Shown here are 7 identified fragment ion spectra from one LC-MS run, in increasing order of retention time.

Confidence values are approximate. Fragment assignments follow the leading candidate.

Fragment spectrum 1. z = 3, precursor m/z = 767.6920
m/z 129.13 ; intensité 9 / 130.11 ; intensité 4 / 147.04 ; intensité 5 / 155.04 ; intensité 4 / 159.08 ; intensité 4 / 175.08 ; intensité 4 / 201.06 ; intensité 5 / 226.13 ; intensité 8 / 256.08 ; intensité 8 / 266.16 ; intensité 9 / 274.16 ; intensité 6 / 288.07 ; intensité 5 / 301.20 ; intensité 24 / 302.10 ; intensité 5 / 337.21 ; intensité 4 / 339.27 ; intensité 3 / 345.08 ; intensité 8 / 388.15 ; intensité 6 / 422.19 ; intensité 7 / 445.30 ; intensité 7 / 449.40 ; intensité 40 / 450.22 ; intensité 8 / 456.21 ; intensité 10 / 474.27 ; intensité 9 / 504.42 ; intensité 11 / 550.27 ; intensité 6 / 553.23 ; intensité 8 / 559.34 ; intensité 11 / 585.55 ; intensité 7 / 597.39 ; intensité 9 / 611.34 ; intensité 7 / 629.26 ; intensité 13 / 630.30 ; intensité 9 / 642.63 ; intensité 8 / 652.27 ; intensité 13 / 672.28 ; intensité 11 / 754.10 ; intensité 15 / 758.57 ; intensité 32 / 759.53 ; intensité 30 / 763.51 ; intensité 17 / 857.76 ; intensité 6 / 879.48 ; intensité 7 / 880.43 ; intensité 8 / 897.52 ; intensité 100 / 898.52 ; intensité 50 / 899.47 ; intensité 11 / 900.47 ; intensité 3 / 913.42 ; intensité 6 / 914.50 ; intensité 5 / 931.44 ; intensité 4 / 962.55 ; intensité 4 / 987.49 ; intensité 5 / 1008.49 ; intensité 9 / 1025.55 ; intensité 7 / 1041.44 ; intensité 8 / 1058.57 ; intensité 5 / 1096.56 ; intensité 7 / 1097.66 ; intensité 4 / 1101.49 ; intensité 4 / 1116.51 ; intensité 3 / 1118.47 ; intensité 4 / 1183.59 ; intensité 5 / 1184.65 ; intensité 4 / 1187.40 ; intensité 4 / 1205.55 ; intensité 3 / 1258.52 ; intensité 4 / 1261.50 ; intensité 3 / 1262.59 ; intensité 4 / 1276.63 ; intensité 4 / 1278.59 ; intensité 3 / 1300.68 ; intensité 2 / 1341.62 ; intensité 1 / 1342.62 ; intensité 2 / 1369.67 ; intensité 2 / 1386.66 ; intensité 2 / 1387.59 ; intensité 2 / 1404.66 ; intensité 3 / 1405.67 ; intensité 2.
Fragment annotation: y1-H2O (129.13), y1 (147.04), b3-H2O (256.08), b3 (274.16), y3 (301.20), b4 (345.08), y4 (388.15), y5 (445.30), y9++ (449.40), b5-H2O (456.21), b5 (474.27), y6 (559.34), y7 (672.28), y16++ (763.51), y9-H2O (879.48), y9-NH3 (880.43), y9 (897.52), y9 iso1 (898.52), y10-NH3 (1008.49), y10 (1025.55), y11 (1096.56), y11 iso1 (1097.66), b12-NH3 (1101.49), b12 (1118.47), y12 (1183.59), y12 iso1 (1184.65), b13 (1205.55), b14-H2O (1258.52), b14 (1276.63), y14 (1341.62), b15-H2O (1386.66), b15 (1404.66), b15 iso1 (1405.67)
Plausible peptides:
1. GSEAESNTPSSASAQPQLNGSPGK (0.99)
Explained intensity: 55%
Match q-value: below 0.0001
Protein: Protein Shroom3 (Shroom3, Q9QXN0)
Species: Mus musculus

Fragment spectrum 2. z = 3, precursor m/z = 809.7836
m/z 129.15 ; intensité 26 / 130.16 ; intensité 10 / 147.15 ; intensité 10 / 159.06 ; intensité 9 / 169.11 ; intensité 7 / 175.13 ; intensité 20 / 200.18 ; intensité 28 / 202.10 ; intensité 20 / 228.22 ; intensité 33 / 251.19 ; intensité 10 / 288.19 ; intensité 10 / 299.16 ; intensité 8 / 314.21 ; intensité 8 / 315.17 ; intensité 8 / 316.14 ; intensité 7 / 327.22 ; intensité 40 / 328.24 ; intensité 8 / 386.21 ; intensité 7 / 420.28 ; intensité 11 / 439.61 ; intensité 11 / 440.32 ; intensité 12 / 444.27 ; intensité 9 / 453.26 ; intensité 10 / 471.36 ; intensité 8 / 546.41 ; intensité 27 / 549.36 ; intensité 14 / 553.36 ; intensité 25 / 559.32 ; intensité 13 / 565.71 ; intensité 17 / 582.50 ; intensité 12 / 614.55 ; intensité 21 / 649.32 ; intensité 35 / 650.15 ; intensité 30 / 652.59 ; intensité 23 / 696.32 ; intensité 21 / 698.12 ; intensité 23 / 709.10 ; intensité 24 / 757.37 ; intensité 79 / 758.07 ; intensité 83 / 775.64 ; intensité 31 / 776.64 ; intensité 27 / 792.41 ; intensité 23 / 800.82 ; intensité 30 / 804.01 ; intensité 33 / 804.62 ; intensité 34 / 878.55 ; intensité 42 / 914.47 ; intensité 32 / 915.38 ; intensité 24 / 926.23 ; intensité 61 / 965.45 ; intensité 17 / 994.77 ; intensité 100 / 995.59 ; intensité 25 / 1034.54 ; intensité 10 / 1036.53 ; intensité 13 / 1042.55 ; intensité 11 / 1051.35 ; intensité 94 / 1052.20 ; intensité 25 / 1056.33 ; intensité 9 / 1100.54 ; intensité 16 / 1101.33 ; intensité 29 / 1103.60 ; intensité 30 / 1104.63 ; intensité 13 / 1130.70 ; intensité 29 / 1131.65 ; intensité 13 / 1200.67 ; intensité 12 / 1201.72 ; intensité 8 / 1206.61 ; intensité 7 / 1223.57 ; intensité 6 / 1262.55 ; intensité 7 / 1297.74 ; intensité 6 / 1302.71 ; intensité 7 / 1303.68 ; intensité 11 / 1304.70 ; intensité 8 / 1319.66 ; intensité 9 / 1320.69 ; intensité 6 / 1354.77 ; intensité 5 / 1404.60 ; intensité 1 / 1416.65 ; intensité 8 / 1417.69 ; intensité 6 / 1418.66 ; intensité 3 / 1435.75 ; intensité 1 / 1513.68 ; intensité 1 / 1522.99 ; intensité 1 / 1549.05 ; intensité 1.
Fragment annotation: y1 (175.13), a2 (200.18), b2 (228.22), a3 (299.16), b3 (327.22), y3 or b4 (440.32), b8++ (453.26), a5 (549.36), y4 (553.36), b5-H2O (559.32), b12++ (614.55), y11++ (649.32), b15++ (775.64), parent-H2O+++ (804.01), y7 (878.55), y17++ (926.23), y18++ or b19++ (994.77), y19++ (1051.35), y20++ (1100.54), y9 (1103.60), y9 iso1 (1104.63), b11 (1130.70), b11 iso1 (1131.65), y10 (1200.67), y10 iso1 (1201.72), y11 (1297.74), y14 (1522.99)
Plausible peptides:
1. NLVLHTARPGAPPPQPLDLQHR (0.99)
Explained intensity: 45%
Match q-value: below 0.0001
Protein: Basement membrane-specific heparan sulfate proteoglycan core protein (Hspg2, Q05793)
Species: Mus musculus

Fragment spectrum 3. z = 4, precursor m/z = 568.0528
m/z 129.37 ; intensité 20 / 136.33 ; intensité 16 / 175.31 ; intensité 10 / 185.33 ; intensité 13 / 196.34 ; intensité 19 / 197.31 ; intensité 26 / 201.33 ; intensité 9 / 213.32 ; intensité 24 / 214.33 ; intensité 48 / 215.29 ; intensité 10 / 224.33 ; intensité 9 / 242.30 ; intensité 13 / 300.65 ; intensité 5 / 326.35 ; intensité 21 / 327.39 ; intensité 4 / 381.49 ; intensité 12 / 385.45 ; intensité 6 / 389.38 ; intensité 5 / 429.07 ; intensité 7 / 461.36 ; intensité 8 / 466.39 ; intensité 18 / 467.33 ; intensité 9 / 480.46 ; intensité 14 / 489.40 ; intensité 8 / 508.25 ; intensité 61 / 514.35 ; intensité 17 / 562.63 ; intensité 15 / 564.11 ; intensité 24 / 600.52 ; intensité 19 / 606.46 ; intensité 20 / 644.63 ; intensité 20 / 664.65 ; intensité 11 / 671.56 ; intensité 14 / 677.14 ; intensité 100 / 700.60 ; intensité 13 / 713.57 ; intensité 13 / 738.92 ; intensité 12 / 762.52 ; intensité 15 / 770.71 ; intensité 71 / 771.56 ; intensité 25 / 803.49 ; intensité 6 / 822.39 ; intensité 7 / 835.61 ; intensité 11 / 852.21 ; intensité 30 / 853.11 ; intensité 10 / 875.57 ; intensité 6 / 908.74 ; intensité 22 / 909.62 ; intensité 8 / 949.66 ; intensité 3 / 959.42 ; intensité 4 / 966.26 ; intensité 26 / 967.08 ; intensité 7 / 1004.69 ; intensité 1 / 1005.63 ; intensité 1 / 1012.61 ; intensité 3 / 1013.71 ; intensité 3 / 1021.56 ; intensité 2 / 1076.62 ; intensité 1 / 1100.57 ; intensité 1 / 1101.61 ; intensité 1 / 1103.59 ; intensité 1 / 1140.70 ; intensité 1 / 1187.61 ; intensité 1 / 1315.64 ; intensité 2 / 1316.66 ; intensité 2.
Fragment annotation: y1 (175.31), a2 (214.33), b2 (242.30), y5++ (300.65), y13-H2O+++ (508.25), y5 (600.52), y16+++ (644.63), y11++ (664.65), b11++ (671.56), y17+++ (677.14), y6 (713.57), y13++ (770.71), b14++ (835.61), y14++ (852.21), y15++ (908.74), y16++ (966.26)
Plausible peptides:
1. QIPDLYPDRNESQISKIPR (0.99)
Explained intensity: 50%
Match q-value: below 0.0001
Protein: Shugoshin 2A (Sgo2a, Q7TSY8)
Species: Mus musculus

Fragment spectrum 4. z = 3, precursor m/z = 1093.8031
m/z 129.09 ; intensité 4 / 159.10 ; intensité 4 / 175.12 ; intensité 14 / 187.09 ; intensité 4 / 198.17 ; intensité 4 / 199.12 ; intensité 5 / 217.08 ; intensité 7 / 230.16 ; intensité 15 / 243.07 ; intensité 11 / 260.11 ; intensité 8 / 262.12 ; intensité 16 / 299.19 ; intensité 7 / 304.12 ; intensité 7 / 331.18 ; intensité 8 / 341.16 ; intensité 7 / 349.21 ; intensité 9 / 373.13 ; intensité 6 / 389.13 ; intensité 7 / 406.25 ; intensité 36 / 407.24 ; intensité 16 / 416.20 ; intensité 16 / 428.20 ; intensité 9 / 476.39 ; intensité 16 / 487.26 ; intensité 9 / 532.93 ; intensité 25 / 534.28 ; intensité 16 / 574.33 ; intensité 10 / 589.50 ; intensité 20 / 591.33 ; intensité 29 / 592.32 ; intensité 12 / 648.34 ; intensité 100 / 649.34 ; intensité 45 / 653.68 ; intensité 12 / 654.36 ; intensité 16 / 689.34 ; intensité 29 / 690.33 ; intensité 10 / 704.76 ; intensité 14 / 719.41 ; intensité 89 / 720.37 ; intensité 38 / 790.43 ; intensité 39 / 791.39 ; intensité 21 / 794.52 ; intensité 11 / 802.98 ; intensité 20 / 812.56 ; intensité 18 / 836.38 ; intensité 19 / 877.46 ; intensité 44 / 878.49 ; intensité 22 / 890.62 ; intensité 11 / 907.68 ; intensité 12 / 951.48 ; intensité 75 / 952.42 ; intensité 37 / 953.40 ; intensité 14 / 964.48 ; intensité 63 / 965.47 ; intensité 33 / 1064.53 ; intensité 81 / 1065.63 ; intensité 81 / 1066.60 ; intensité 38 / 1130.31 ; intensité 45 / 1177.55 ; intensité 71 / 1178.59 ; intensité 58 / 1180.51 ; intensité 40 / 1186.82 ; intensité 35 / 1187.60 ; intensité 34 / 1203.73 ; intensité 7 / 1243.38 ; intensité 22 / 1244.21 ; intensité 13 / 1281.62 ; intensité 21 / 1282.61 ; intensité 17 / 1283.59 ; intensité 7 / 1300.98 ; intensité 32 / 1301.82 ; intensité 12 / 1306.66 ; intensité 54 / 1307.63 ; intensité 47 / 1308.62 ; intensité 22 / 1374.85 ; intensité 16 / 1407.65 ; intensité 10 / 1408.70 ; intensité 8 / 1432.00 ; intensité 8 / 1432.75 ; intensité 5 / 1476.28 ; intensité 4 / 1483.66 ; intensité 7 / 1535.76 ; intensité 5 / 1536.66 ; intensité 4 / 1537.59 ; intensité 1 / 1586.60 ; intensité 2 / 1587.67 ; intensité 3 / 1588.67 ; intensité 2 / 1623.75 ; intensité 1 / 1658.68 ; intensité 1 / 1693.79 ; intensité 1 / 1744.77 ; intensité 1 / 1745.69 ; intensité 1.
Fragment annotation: a1 (129.09), y1 (175.12), y2 (262.12), y3-H2O (331.18), y3 (349.21), y4-NH3 (389.13), y4 (406.25), b4 (416.20), b9++ (476.39), b5 (487.26), b10++ (532.93), y5 (534.28), b6 (574.33), b11++ (589.50), y6 (591.33), y6 iso1 (592.32), y7 (648.34), y7 iso1 (649.34), b7 (689.34), b7 iso1 (690.33), b13++ (704.76), y8 (719.41), y8 iso1 (720.37), y9 (790.43), y9 iso1 (791.39), b8 (836.38), y10 (877.46), y10 iso1 (878.49), b9 (951.48), b9 iso1 (952.42), y11 (964.48), y11 iso1 (965.47), b10 (1064.53), b11 (1177.55), b11 iso1 (1178.59), y13 (1180.51), y14 (1281.62), y14 iso1 (1282.61), b12 (1306.66), b12 iso1 (1307.63), b13 (1407.65), b13 iso1 (1408.70), y16 (1483.66), b14 (1535.76), b14 iso1 (1536.66), y17 (1586.60), b16 (1693.79), y19 (1744.77), y19 iso1 (1745.69)
Plausible peptides:
1. RGSDASDFDLLETQSACSDTSESSAAGGQGSSR (0.99)
Explained intensity: 69%
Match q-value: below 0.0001
Protein: Microtubule-actin cross-linking factor 1, isoforms 6/7 (Macf1, Q69ZZ9)
Species: Mus musculus

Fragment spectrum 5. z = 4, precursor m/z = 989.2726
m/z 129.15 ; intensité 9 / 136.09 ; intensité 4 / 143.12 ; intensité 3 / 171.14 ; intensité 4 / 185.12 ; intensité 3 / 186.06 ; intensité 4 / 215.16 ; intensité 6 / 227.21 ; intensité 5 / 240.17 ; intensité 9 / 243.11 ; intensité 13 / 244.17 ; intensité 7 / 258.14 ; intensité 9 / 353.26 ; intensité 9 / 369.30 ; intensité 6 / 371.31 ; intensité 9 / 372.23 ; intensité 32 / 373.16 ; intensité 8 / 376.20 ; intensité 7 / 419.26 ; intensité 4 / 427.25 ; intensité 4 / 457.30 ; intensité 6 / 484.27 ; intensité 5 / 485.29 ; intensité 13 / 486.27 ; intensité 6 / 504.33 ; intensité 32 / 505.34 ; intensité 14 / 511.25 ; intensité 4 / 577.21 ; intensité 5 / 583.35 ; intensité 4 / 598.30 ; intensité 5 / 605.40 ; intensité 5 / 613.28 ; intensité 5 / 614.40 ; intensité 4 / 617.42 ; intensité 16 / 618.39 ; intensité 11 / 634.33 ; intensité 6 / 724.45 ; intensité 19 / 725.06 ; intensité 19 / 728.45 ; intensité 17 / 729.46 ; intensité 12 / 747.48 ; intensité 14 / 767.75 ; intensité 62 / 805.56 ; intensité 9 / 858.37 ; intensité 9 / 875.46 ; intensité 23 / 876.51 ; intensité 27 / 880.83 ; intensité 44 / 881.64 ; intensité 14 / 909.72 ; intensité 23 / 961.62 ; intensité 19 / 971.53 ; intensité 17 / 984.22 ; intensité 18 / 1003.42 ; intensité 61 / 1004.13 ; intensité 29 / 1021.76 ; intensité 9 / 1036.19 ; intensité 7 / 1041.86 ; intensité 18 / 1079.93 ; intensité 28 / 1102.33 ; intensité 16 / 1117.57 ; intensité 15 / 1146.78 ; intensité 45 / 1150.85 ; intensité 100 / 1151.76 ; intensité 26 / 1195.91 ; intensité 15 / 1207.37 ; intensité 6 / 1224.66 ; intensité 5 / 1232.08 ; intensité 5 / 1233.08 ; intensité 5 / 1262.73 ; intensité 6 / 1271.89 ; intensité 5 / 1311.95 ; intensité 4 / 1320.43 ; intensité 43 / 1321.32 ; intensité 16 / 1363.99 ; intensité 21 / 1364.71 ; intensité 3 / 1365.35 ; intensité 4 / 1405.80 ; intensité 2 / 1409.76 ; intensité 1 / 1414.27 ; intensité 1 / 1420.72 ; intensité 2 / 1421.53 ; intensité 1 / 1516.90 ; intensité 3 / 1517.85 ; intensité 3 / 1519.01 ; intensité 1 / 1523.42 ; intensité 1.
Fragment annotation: a2 (143.12), b2 (171.14), b3-H2O (240.17), b3 (258.14), b4-H2O (353.26), b4 (371.31), y4-NH3 (484.27), y5 (598.30), b6 (605.40), y21+++ (767.75), b17++ (876.51), y24+++ (880.83), y25+++ (909.72), y28+++ (1003.42), y29+++ (1041.86), y30+++ (1079.93), y20++ (1102.33), y31+++ (1117.57), y21++ (1150.85), y22++ (1207.37), y23++ (1271.89), y24++ (1320.43), y25++ (1363.99)
Plausible peptides:
1. AVSLFSLNDPALSPEIPPAHSPVHSHLSLERGPQTPR (0.90)
Explained intensity: 46%
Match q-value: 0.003
Protein: Signal-induced proliferation-associated 1-like protein 3 (Sipa1l3, G3X9J0)
Species: Mus musculus

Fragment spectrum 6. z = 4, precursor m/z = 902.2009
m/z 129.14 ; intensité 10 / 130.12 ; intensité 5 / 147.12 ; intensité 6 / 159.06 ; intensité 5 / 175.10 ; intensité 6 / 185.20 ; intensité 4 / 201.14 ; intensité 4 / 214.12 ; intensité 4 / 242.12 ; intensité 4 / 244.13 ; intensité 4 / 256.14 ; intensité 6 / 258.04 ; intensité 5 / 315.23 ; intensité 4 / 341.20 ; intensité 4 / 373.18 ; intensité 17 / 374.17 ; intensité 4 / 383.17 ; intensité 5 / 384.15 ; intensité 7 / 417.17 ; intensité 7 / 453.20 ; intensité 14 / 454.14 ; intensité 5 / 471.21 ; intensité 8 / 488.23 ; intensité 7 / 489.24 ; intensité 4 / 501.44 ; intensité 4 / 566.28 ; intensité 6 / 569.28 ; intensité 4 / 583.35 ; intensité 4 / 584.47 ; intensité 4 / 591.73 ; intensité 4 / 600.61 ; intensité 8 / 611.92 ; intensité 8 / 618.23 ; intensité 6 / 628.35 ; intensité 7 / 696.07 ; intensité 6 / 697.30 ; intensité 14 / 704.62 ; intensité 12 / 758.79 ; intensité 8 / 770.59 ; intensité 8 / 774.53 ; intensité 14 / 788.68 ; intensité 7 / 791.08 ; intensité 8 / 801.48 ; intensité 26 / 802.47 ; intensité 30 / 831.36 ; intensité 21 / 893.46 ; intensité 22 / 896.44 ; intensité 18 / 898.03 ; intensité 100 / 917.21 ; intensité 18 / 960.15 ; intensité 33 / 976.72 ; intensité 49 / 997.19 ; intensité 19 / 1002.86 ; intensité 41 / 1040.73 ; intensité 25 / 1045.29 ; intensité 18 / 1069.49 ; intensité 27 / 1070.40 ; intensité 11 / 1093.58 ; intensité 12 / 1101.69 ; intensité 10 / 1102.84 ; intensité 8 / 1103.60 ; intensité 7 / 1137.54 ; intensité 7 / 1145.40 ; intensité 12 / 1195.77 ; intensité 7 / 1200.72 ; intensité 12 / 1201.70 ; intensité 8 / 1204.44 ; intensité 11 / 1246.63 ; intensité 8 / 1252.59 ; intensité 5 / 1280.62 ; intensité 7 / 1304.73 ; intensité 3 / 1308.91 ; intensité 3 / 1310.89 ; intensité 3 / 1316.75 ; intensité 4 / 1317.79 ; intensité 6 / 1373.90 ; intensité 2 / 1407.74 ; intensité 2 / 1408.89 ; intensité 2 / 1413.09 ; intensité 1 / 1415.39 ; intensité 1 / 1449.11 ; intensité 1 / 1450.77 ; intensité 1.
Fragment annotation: y1-H2O (129.14), y1 (147.12), b3-NH3 (256.14), y3 (373.18), y3 iso1 (374.17), b4-H2O (383.17), b4-NH3 (384.15), b5-NH3 (471.21), b5 (488.23), y4 (501.44), b6-H2O (583.35), y6 (697.30), y13++ (704.62), y23+++ (831.36), parent-H2O++++ (898.03), y25+++ (917.21), y26+++ (960.15), y18++ (976.72), y27+++ (1002.86), y19++ (1045.29), y29+++ (1069.49), y20++ (1101.69), y11-H2O (1195.77), b23++ or y23++ (1246.63), y13 (1407.74)
Plausible peptides:
1. QGSQSLQEQEAFALHPSNFVPPVRGCTVPQPEK (0.99)
Explained intensity: 50%
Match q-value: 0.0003
Protein: Protein Shroom4 (Shroom4, Q1W617)
Species: Mus musculus

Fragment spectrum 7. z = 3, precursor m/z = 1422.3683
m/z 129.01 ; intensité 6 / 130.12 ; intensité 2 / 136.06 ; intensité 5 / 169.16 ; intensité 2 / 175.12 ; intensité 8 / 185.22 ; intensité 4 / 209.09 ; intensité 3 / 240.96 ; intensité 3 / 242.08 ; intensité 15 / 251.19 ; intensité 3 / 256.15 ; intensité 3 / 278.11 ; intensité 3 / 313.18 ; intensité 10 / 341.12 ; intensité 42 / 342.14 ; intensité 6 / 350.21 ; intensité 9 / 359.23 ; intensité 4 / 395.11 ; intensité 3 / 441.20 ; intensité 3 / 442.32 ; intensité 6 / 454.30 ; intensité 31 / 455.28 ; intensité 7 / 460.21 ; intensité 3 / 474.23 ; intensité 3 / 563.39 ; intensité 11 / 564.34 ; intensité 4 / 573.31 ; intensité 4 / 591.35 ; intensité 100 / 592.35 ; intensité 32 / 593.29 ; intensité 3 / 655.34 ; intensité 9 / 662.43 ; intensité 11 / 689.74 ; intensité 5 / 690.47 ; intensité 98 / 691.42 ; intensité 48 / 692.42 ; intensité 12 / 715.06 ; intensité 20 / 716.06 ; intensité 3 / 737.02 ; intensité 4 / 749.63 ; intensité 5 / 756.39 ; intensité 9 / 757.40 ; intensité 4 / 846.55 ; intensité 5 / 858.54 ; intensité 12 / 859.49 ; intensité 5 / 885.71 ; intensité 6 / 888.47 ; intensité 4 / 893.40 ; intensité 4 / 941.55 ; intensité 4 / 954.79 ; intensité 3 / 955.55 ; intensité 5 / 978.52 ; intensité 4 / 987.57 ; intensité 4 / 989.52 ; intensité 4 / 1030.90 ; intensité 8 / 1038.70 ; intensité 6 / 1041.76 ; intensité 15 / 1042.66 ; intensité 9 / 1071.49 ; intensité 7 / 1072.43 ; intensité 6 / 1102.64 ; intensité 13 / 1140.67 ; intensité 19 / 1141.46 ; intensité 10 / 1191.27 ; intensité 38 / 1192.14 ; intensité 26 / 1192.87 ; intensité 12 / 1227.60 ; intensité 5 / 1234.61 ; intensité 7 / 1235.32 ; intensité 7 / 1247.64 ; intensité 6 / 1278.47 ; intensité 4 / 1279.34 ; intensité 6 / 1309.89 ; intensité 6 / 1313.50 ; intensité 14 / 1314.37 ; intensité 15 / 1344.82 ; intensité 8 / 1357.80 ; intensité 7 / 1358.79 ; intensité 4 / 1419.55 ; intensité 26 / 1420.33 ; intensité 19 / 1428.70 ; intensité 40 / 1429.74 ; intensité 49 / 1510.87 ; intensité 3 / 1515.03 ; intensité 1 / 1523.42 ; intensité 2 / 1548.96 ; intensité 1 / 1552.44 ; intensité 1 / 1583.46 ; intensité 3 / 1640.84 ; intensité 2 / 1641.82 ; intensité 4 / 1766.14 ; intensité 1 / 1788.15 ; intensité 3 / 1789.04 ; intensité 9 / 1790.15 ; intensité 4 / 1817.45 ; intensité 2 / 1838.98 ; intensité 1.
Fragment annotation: Y immonium (136.06), y1 (175.12), b2 (242.08), a3 (313.18), b3 (341.12), y3 (395.11), b4 (454.30), b4 iso1 (455.28), a5 (563.39), b5-H2O (573.31), b5 (591.35), b5 iso1 (592.35), y5 (655.34), a6 (662.43), b6 (690.47), b6 iso1 (691.42), y12++ (715.06), y6 (756.39), y6 iso1 (757.40), b8 (858.54), b8 iso1 (859.49), b9 (955.55), y18++ (1041.76), y9 (1071.49), b10 (1102.64), y34+++ (1192.87), b26++ or y24++ (1313.50), b13 (1357.80), b13 iso1 (1358.79), b28++ (1419.55), y12 (1428.70), y14 (1640.84)
Plausible peptides:
1. [Acetyl]-AQVLHVPAPFPGTPGQASPAAFPSKEPDPPYSVETPYGYR (0.99)
Explained intensity: 60%
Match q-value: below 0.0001
Protein: KN motif and ankyrin repeat domain-containing protein 2 (Kank2, Q8BX02)
Species: Mus musculus

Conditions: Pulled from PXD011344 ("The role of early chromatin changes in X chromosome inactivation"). The sample comes from Mus musculus. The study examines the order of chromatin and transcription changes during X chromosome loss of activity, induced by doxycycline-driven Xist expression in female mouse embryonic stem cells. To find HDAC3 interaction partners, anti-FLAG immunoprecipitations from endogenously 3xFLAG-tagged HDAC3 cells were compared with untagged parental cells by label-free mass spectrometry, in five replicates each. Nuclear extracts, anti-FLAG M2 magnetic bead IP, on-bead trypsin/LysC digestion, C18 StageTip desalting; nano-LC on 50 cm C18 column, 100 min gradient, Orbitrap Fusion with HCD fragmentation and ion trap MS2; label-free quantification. Experimental condition: strain: TX1072 female embryonic stem cell line or derived clone; material: embryonic stem cell nuclear extract; extract: anti-FLAG immunoprecipitation, on-bead digest. The proteins underwent trypsin digestion. Precursors were fragmented using HCD; instrument: Orbitrap Fusion. Expect fragment mass errors of up to 0.5 m/z.